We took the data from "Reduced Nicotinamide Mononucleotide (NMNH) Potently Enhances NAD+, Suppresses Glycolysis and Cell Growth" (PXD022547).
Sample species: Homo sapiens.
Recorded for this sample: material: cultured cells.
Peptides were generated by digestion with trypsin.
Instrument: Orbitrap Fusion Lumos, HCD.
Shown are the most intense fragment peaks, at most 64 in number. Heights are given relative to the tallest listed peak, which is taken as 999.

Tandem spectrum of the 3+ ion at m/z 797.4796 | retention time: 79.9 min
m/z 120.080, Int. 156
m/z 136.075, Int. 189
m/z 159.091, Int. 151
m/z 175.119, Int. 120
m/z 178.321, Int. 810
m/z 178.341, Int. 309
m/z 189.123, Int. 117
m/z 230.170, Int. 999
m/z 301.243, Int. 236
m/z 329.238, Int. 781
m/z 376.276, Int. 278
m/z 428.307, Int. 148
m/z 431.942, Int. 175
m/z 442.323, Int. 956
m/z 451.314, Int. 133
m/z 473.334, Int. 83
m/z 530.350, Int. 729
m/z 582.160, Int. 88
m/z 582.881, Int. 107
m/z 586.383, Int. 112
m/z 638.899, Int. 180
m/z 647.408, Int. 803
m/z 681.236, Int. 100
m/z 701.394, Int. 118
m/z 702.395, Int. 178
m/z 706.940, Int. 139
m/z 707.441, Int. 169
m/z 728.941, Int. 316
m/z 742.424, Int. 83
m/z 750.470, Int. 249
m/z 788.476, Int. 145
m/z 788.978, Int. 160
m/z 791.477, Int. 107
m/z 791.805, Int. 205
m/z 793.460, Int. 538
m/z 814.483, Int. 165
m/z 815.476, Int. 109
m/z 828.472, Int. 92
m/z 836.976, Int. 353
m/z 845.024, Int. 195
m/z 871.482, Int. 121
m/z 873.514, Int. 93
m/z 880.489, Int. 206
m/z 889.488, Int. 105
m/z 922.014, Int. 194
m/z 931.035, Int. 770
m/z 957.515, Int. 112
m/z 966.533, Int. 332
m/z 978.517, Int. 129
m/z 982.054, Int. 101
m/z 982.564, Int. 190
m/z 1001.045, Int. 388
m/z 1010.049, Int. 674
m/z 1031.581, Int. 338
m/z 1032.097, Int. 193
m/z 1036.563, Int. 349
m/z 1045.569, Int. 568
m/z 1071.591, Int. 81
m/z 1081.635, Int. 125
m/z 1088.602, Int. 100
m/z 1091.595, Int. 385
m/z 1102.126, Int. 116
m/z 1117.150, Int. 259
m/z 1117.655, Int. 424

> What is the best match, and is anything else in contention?
(tmt)-VVGSELIQK(tmt)YLGDGPK(tmt) 0.99

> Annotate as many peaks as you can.
tag ion at 230.170, b1+ at 329.238, b13++ at 931.035, y3+ at 530.350, y15++ at 1031.581, y1+ at 376.276, a1+ at 301.243, precursor-NH3+++ at 791.805, b11++ at 845.024, y14++ M+1 at 982.564, Imm-Y at 136.075, y5+ at 702.395, b9++ M+1 at 707.441, b6+ at 814.483, y10++ at 788.978, b2+ at 428.307, b10++ at 788.476, b9++ at 706.940, b5+ at 701.394, y6+ at 815.476, precursor-H2O+++ at 791.477, y14++ at 982.054, y2+ at 473.334

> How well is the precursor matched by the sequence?
The mass error is -0.8 ppm, as the calculated m/z is 797.4803.